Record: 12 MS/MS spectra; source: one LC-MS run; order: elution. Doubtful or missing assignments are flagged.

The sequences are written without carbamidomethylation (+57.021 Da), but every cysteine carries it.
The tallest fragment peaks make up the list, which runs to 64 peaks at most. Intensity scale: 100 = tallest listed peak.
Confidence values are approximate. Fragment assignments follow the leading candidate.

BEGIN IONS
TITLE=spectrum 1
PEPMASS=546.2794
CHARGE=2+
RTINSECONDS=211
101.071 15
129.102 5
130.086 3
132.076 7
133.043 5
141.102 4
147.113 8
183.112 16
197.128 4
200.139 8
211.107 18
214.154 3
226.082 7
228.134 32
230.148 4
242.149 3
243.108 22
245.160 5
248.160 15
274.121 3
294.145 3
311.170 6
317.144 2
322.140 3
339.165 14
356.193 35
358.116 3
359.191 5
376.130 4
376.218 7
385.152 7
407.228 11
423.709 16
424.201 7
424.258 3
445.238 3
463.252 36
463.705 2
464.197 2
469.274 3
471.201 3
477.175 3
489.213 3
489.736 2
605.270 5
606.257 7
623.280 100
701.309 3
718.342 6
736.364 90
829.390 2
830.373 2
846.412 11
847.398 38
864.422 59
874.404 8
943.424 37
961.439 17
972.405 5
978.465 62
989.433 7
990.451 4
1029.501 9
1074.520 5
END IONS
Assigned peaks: 101.071 immonium Q; 129.102 y1-H2O; 130.086 y1-NH3; 133.043 immonium C(cam); 147.113 y1; 200.139 a2; 211.107 b2-NH3; 214.154 internal QL-CO; 228.134 b2; 230.148 y2-H2O; 242.149 internal QL; 243.108 internal NQ; 248.160 y2; 274.121 internal LC; 317.144 internal SQT; 339.165 b3-NH3; 356.193 b3; 358.116 internal CSQ-H2O; 359.191 y3-NH3; 376.130 internal CSQ; 376.218 y3; 423.709 y7-H2O++; 424.201 y7-NH3++; 445.238 y4-H2O; 463.252 y4; 469.274 b4; 477.175 internal CSQT; 489.213 internal QLCS; 489.736 y8++; 605.270 y5-H2O; 606.257 y5-NH3; 623.280 y5; 736.364 y6; 846.412 y7-H2O; 847.398 y7-NH3; 864.422 y7; 961.439 y8-NH3; 978.465 y8
Candidate: INQLCSQTK [very high]

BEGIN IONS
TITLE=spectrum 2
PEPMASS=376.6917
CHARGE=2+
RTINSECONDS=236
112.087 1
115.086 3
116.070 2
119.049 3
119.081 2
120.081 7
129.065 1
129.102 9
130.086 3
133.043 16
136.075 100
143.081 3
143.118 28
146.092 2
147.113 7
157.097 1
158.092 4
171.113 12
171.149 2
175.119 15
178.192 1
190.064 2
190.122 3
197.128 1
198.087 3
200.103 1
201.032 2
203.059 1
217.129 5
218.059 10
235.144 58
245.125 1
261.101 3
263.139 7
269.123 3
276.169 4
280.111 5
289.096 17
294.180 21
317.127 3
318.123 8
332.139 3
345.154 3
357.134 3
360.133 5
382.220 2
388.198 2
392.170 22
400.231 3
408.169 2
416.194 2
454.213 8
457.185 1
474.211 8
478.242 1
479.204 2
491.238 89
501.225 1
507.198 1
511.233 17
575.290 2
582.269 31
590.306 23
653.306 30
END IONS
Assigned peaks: 120.081 immonium F; 129.102 y1-H2O; 130.086 y1-NH3; 133.043 immonium C(cam); 143.118 a2; 147.113 y1; 171.113 b2; 200.103 internal AAG; 276.169 y2-H2O; 289.096 internal AGC; 294.180 y2; 360.133 internal AAGC; 454.213 y3; 511.233 y4; 582.269 y5; 653.306 y6
Candidate: VAAGCFK [very high]

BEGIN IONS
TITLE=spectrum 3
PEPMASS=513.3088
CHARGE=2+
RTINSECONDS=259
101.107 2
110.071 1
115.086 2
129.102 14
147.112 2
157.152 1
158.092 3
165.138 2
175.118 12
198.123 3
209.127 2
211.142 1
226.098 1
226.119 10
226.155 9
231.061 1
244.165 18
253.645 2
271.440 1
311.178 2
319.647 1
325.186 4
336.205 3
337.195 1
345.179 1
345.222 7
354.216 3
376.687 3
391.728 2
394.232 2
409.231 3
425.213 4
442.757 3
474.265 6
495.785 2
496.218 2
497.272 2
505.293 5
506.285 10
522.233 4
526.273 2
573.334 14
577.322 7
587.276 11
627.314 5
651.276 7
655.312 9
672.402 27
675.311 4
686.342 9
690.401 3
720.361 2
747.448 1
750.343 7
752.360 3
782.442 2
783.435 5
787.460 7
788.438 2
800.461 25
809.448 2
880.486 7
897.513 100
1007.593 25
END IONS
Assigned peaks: 101.107 a1; 158.092 y1-NH3; 175.118 y1; 198.123 internal PQ-CO; 209.127 b2-NH3; 226.119 internal PQ; 226.155 b2; 325.186 internal PQV; 336.205 b3-H2O; 345.222 y3; 354.216 b3; 391.728 y7-H2O++; 474.265 y4; 573.334 y5; 672.402 y6; 782.442 y7-H2O; 783.435 y7-NH3; 800.461 y7; 880.486 y8-NH3; 897.513 y8
Candidate: KPQVVEGLR [very high]

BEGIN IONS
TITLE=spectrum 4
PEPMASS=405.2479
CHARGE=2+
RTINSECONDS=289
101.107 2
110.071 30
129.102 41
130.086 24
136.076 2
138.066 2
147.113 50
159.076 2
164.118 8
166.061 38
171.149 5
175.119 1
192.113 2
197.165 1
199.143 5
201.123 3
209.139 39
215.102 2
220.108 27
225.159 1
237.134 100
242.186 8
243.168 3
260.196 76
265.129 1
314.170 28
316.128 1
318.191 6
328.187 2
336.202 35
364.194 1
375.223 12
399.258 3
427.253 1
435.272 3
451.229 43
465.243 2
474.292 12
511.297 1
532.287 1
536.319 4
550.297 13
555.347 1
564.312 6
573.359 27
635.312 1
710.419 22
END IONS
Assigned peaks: 101.107 immonium K; 110.071 immonium H; 129.102 y1-H2O; 130.086 y1-NH3; 147.113 y1; 171.149 internal VV-CO; 199.143 internal VV; 209.139 a2; 215.102 internal VD; 237.134 b2; 242.186 y2-H2O; 243.168 y2-NH3; 260.196 y2; 314.170 internal VVD; 318.191 b3-H2O; 328.187 internal VDL; 336.202 b3; 375.223 y3; 427.253 internal VVDL; 435.272 b4; 451.229 internal HVVD; 474.292 y4; 532.287 b5-H2O; 550.297 b5; 555.347 y5-H2O; 573.359 y5; 710.419 y6
Candidate: VHVVDLK [very high]

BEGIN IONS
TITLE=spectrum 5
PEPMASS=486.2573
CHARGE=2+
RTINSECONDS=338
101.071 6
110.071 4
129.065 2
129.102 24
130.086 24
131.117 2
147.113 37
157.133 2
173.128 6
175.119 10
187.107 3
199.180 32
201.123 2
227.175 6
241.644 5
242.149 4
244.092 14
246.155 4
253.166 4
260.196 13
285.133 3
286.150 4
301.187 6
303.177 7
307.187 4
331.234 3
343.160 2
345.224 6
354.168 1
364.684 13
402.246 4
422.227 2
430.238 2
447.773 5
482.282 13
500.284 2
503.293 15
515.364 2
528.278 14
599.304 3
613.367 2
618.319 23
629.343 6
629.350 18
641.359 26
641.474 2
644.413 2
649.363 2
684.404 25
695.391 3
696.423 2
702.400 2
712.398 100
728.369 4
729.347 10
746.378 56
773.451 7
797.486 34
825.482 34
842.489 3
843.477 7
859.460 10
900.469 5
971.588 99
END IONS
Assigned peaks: 101.071 a2; 110.071 immonium H; 129.065 b2; 175.119 y1; 241.644 y4++; 244.092 b3; 246.155 y2; 343.160 b4; 345.224 y3; 422.227 y7++; 482.282 y4; 629.350 y5; 900.469 y8
Candidate: AGDVFHVAR [high]

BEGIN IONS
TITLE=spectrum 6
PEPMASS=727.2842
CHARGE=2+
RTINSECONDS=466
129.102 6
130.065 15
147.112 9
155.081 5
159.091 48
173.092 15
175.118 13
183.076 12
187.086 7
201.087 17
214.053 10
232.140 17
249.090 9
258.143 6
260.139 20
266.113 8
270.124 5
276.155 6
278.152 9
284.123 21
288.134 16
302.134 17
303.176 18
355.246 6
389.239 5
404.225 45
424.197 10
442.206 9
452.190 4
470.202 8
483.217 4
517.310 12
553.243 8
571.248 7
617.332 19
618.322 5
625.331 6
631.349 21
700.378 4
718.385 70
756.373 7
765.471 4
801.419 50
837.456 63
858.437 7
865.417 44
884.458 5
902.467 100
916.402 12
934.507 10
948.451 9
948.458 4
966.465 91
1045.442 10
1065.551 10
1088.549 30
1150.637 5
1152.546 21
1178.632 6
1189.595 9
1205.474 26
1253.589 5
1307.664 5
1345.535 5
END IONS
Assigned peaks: 175.118 y1; 249.090 b2; 625.331 y5; 756.373 y6; 916.402 y7; 1045.442 y8; 1205.474 y9
Candidate: TM[Oxidation]CECMSSYLR [high]

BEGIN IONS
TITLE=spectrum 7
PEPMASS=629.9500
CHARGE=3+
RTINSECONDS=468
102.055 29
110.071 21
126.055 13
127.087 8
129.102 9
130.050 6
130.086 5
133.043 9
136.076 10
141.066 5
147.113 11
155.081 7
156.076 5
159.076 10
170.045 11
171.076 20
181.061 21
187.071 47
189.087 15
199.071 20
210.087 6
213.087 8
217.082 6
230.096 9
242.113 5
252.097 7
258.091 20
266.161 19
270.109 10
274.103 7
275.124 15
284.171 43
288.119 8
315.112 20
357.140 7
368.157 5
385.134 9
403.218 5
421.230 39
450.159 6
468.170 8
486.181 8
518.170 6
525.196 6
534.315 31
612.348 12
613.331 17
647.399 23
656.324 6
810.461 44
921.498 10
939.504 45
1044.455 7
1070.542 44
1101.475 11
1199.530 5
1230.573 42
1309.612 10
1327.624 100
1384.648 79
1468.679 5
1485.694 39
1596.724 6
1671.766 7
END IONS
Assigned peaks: 102.055 a1; 110.071 immonium H; 127.087 internal GP-CO; 129.102 y1-H2O; 130.086 y1-NH3; 133.043 immonium C(cam); 136.076 immonium Y; 141.066 internal TG-H2O; 147.113 y1; 155.081 internal GP; 159.076 internal TG; 187.071 internal GE; 189.087 a2; 199.071 b2-H2O; 217.082 b2; 230.096 internal PC-CO; 258.091 internal PC; 266.161 y2-H2O; 270.109 internal GET-H2O; 274.103 b3; 275.124 internal HH; 284.171 y2; 288.119 internal GET; 315.112 internal GPC; 385.134 b4-H2O; 403.218 y3-H2O; 421.230 y3; 486.181 b5-H2O; 518.170 internal PCME; 534.315 y4; 647.399 y5; 810.461 y6; 921.498 y7-H2O; 939.504 y7; 1070.542 y8; 1230.573 y9; 1309.612 y10-H2O; 1327.624 y10; 1384.648 y11; 1468.679 y12-NH3; 1485.694 y12; 1596.724 y13-H2O; 1671.766 y14
Candidate: ESGETGPCMEYLLHHK [very high]

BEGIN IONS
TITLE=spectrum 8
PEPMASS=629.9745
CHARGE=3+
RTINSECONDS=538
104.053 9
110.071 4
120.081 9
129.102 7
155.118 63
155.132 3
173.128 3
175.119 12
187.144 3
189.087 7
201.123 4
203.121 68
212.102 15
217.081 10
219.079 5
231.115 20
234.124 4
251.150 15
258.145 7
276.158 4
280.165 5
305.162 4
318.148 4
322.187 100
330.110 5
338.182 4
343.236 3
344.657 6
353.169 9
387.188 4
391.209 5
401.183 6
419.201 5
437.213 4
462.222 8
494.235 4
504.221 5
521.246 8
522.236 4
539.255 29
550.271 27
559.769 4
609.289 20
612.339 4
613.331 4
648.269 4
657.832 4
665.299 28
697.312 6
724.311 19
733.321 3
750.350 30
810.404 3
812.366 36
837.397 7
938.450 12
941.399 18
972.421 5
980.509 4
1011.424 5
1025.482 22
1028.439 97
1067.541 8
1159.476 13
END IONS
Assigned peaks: 110.071 immonium H; 120.081 immonium F; 129.102 y1-H2O; 251.150 b2; 258.145 y2-H2O; 276.158 y2; 338.182 b3; 387.188 y3-H2O; 419.201 y7++; 462.222 y4; 521.246 b5-H2O; 522.236 b5-NH3; 539.255 b5; 609.289 y5; 724.311 y6; 733.321 b7-NH3; 750.350 b7; 837.397 y7; 938.450 y8; 1025.482 y9
Candidate: LHSSNPNLSTLDFGEEK [very high]

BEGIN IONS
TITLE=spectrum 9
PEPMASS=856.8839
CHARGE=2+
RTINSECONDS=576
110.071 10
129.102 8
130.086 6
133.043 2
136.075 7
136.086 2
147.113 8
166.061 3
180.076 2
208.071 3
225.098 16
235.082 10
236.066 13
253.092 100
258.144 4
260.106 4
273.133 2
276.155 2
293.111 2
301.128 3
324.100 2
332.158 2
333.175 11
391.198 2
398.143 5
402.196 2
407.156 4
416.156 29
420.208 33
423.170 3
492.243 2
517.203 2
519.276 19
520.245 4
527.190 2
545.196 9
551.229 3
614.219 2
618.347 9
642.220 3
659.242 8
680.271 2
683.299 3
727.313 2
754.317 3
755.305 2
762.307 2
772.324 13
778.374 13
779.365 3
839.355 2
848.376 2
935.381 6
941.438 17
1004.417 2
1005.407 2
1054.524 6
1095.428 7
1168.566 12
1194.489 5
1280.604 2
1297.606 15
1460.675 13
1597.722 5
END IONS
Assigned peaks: 110.071 immonium H; 129.102 y1-H2O; 130.086 y1-NH3; 133.043 immonium C(cam); 136.075 immonium Y; 147.113 y1; 225.098 a2; 235.082 b2-H2O; 253.092 b2; 258.144 y2-H2O; 260.106 internal CV; 273.133 internal HY-CO; 276.155 y2; 293.111 internal YE; 301.128 internal HY; 324.100 internal YC; 333.175 y3; 391.198 internal NLY; 398.143 b3-H2O; 402.196 y4-H2O; 407.156 internal YEN; 416.156 b3; 420.208 y4; 423.170 internal YCV; 517.203 a4; 519.276 y5; 527.190 b4-H2O; 545.196 b4; 551.229 internal NLYC; 618.347 y6; 642.220 b5-NH3; 659.242 b5; 754.317 b6-H2O; 755.305 b6-NH3; 772.324 b6; 778.374 y7; 848.376 precursor-NH3++; 935.381 b7; 941.438 y8; 1054.524 y9; 1095.428 b8; 1168.566 y10; 1194.489 b9; 1297.606 y11; 1460.675 y12; 1597.722 y13
Candidate: DHYENLYCVVSGEK [very high]

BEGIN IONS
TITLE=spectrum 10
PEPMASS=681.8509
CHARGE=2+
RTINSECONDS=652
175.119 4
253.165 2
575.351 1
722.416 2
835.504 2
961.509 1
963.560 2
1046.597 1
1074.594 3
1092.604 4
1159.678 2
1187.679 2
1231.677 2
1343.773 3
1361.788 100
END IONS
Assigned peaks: 175.119 y1
Candidate: LLSEETECLLR [low]
Probable second peptide in the scan: IREQLFSSLLR (2+, m/z 681.40): 575.351 y5; 722.416 y6; 835.504 y7; 961.509 b8; 963.560 y8; 1074.594 b9; 1092.604 y9; 1187.679 b10

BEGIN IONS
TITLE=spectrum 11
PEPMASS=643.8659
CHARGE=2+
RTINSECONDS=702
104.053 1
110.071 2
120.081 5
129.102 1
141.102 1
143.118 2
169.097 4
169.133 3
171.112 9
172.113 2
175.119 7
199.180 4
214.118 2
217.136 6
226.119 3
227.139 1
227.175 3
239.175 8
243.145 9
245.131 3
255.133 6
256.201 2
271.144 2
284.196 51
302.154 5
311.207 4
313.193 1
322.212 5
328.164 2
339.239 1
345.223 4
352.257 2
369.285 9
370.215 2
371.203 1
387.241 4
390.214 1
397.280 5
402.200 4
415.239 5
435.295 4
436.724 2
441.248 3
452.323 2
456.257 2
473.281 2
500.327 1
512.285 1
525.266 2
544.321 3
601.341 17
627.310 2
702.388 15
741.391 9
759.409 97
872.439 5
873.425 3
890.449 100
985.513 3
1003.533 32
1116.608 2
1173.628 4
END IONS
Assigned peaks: 104.053 immonium M; 143.118 a2; 171.112 b2; 175.119 y1; 199.180 internal LL-CO; 217.136 internal LM-CO; 227.175 internal LL; 245.131 internal LM; 256.201 a3; 284.196 b3; 302.154 internal LMG; 345.223 y3; 369.285 a4; 371.203 y8-H2O++; 397.280 b4; 415.239 internal GLLM; 436.724 y9-H2O++; 456.257 y4-NH3; 473.281 y4; 544.321 y5; 601.341 y6; 702.388 y7; 759.409 y8; 872.439 y9-H2O; 873.425 y9-NH3; 890.449 y9; 985.513 y10-H2O; 1003.533 y10; 1116.608 y11; 1173.628 y12
Candidate: LGLLMGTGAQGLR [very high]

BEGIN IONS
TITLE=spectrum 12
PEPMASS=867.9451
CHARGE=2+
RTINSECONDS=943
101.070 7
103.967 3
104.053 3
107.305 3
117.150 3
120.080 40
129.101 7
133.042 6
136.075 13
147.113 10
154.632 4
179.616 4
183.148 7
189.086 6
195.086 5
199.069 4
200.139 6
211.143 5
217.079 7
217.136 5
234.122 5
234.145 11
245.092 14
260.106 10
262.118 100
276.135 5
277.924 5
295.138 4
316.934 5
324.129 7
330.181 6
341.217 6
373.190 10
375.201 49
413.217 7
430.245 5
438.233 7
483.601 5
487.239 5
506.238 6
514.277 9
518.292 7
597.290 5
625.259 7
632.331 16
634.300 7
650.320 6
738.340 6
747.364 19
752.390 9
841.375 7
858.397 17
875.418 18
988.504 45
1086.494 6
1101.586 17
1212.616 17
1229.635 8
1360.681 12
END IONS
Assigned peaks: 101.070 immonium Q; 104.053 immonium M; 120.080 immonium F; 129.101 y1-H2O; 147.113 y1; 234.122 a2; 234.145 y2; 245.092 b2-NH3; 260.106 internal MQ; 262.118 b2; 373.190 internal LMQ; 375.201 b3; 506.238 b4; 518.292 y5; 632.331 y6; 634.300 b5; 747.364 y7; 858.397 y8-NH3; 875.418 y8; 988.504 y9; 1101.586 y10; 1212.616 y11-NH3; 1229.635 y11; 1360.681 y12
Candidate: FNLMQILQDNGNLSK [very high]

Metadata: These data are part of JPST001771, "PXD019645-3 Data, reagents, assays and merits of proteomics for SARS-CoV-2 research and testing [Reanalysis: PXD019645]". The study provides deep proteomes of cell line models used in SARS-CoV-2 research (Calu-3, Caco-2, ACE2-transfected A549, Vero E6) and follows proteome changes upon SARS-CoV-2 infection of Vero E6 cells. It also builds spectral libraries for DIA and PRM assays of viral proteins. Recorded for this sample: material: cells. For digestion, trypsin was used. The instrument used was Orbitrap Fusion Lumos.